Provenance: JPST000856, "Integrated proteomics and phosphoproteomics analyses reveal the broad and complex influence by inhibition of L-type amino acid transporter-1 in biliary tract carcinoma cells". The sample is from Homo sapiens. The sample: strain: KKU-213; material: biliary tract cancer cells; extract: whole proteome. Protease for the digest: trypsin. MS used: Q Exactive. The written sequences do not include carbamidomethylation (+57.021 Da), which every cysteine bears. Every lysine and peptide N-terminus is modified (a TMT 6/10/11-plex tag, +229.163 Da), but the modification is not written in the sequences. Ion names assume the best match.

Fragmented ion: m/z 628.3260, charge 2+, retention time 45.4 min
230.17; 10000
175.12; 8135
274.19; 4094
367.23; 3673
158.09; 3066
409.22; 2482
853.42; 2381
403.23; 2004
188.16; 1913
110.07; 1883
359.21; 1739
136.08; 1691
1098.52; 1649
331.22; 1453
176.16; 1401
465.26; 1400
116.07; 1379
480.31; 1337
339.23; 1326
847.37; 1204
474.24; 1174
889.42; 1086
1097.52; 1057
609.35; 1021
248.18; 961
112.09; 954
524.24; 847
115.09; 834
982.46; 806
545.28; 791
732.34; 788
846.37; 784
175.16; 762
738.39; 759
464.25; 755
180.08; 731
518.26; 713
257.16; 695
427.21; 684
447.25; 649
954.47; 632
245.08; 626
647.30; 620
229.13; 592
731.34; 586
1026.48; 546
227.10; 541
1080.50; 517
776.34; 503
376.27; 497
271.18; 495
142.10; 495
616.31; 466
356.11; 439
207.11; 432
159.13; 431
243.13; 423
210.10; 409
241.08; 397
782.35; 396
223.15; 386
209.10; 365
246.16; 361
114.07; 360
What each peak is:
110.07 Imm-H
112.09 Imm-R-NH3
158.09 y1-NH3+
175.12 y1+
230.17 cleaved tag
243.13 internal IE
245.08 internal ED
257.16 y2-NH3+
274.19 y2+
339.23 a1+
367.23 b1+
403.23 y3+
427.21 b5++
480.31 b2+
518.26 y4+
609.35 b3+
647.30 y5+
738.39 b4+
776.34 y6+
853.42 b5+
889.42 y7+
954.47 a6+
982.46 b6+
Candidates, best first: {"HIEEDEVR": 0.99}
Modifications: only the fixed ones
Molecular formula: C50[13C]4H87N14[15N]O19
Explained intensity: 57%
Cleavages seen: 7 of 7
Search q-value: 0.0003
Protein: Syntaxin-3 (STX3, Q13277)
Order taken from the database: none